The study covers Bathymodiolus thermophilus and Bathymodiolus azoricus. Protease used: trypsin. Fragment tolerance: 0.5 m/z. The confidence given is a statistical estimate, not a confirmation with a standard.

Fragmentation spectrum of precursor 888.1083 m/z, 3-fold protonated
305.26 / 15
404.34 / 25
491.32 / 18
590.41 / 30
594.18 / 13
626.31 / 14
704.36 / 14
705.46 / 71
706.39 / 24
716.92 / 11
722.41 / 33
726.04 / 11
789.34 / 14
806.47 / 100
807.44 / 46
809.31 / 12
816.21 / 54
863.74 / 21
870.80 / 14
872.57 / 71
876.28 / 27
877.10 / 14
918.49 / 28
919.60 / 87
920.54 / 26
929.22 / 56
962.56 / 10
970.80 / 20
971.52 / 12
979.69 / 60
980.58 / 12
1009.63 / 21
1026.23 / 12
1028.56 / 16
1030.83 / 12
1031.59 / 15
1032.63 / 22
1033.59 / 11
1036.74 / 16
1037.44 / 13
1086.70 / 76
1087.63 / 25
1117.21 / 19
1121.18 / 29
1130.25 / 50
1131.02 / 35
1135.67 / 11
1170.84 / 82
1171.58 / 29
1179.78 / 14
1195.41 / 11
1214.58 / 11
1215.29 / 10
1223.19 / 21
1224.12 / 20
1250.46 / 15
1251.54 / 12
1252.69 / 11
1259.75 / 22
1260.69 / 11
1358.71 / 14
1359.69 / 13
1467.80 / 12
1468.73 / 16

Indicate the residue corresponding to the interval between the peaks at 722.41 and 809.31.
The spacing comes out at 86.90. That corresponds to serine (S), residue mass 87.03.

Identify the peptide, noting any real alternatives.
{"TYTDIQSTNNLSEYLLTDVSVSAK": 0.99}

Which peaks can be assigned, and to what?
305.26 y3+
404.34 y4+
491.32 y5+
590.41 y6+
704.36 b6-H2O+
705.46 y7+
722.41 b6+
806.47 y8+
807.44 y8+ 13C
809.31 b7+
816.21 b14++
872.57 b15++
919.60 y9+
920.54 y9+ 13C
929.22 b16++
979.69 b17++
1026.23 y19-H2O++
1032.63 y10+
1033.59 y10+ 13C
1086.70 b19++
1121.18 b20-H2O++
1130.25 b20++
1170.84 b21-H2O++
1179.78 b21++
1223.19 b22++
1467.80 b13+

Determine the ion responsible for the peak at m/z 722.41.
The ion b6+ accounts for m/z 722.41: the first 6 residues (TYTDIQ), charge 1+.